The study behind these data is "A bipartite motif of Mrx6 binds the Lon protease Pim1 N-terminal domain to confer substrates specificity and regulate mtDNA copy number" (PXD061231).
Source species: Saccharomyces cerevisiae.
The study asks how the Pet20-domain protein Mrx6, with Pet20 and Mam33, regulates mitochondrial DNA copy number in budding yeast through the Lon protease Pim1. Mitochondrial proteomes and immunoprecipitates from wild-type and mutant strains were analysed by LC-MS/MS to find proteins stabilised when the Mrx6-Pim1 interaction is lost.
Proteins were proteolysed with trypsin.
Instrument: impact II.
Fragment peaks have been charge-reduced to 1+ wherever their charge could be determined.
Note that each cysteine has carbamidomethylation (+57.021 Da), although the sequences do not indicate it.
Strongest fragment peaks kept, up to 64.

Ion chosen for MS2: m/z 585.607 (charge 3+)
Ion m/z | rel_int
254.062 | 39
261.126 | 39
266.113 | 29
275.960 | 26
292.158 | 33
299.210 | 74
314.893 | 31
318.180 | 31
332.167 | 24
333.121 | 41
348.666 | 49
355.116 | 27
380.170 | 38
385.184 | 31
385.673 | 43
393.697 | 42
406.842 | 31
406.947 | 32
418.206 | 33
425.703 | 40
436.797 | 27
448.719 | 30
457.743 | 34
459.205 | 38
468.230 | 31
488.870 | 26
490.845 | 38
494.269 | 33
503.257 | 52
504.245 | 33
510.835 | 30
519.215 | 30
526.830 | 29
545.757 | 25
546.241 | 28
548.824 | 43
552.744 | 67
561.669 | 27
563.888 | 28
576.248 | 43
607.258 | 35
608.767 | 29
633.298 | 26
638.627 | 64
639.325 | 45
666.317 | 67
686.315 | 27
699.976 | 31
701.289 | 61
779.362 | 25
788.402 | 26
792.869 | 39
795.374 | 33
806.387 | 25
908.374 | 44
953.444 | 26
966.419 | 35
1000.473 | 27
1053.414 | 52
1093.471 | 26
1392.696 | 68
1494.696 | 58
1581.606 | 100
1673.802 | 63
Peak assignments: y_3 = 318.180 | y_5 = 503.257 | y_6 = 666.317 | y_13 = 1494.696 | b_2 = 261.126 | y_14-H2O 2+ = 795.374 | b_6-H2O = 686.315
Rank 1: M[Oxidation]LGKEEEQQYGQNGK (90%)
Elemental formula: C72H115N21O28S | Calculated mass: 1753.7941 Da | Backbone bonds with an ion: 4 of 14 | Neutral mass: 1753.799 Da | Order not fixed by the main ion series: M1-L2, G3-Q9, G11-Q12, N13-K15